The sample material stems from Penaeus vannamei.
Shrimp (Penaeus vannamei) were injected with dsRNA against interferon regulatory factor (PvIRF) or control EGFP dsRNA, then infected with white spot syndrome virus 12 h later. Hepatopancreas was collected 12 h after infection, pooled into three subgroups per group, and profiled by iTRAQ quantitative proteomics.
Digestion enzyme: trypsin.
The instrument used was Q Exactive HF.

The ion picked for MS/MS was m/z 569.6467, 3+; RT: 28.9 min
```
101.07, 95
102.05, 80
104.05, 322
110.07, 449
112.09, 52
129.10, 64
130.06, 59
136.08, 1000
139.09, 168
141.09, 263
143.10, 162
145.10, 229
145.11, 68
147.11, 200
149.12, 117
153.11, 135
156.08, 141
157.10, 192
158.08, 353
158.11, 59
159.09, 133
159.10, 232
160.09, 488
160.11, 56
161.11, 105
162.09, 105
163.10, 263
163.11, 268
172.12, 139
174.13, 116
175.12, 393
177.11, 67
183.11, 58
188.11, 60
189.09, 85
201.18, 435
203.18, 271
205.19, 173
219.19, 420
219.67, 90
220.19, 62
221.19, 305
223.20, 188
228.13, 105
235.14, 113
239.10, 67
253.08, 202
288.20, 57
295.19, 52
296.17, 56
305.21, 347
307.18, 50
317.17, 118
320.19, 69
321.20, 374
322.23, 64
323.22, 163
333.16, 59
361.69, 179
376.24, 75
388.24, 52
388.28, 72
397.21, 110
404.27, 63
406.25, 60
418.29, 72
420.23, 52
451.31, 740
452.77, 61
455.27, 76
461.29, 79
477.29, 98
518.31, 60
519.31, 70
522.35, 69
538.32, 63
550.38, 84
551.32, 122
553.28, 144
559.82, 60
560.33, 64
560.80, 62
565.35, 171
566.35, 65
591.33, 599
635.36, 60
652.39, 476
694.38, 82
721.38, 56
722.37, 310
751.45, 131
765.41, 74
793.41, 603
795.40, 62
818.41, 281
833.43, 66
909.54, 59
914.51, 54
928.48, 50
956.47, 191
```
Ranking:
1) [iTRAQ8plex]-TANMAYVSNK[iTRAQ8plex]	99%
Chemical formula: C60[13C]14H123N19[15N]2O22S | Bonds covered: 9 of 9 | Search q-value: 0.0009
Fragment assignments: Imm-M 104.05 | Imm-Y 136.08 | intact tag 305.21 | b1+ 406.25 | y1+ 451.31 | b2+ 477.29 | y2+ 565.35 | b3+ 591.33 | y3-NH3+ 635.36 | y3+ 652.39 | a4+ 694.38 | b4+ 722.37 | y4+ 751.45 | a5+ 765.41 | b5+ 793.41 | y5+ 914.51 | b6+ 956.47